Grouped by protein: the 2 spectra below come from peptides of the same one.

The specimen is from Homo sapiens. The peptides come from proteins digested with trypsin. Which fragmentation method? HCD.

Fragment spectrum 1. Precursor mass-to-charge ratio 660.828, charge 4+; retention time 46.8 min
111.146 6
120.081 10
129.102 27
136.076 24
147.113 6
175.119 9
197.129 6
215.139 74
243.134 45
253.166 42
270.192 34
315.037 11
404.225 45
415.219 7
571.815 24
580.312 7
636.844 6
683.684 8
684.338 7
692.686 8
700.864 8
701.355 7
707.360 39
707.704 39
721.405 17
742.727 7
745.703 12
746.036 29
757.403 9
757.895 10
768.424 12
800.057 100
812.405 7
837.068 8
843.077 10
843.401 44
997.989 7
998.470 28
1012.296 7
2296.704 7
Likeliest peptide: LEYDAYRTDLEELSLGPRDAGTR
Confidence in the match: almost certain
Assigned peaks: 175.119 y1, 404.225 y4, 415.219 y8(2+), 571.815 y11(2+), 700.864 y13(2+), 757.403 y14(2+), 683.684 y18(3+), 707.360 y19(3+), 745.703 y20(3+), 800.057 y21(3+), 843.077 y22(3+), 243.134 b2, 812.405 y8-NH3, 215.139 a2, 136.076 Y immonium, 746.036 y20(3+) iso1

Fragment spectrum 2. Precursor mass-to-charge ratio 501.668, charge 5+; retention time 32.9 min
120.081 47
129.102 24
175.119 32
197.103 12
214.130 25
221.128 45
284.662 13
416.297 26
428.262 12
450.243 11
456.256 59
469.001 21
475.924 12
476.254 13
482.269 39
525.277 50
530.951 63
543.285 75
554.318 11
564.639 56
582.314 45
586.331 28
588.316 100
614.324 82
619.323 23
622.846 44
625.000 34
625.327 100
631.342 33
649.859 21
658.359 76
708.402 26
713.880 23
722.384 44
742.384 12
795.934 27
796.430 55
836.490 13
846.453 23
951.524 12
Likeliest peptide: GRLESAQATFQAHRDKYEKLR
Confidence in the match: almost certain
Assigned peaks: 175.119 y1, 416.297 y3, 708.402 y5, 836.490 y6, 951.524 y7, 554.318 y8(2+), 622.846 y9(2+), 658.359 y10(2+), 722.384 y11(2+), 795.934 y12(2+), 530.951 y12(3+), 846.453 y13(2+), 564.639 y13(3+), 588.316 y14(3+), 214.130 b2, 456.256 b4, 543.285 b5, 614.324 b6, 742.384 b7, 649.859 y10-NH3(2+), 713.880 y11-NH3(2+), 197.103 b2-NH3, 525.277 b5-H2O, 428.262 a4, 586.331 a6, 120.081 F immonium

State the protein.
Arfaptin-2 (ARFIP2, P53365).

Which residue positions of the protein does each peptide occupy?
LEYDAYRTDLEELSLGPRDAGTR (233-255), GRLESAQATFQAHRDKYEKLR (256-276).

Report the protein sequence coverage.
The sequence coverage is 44 of 341 residues, equal to 13%.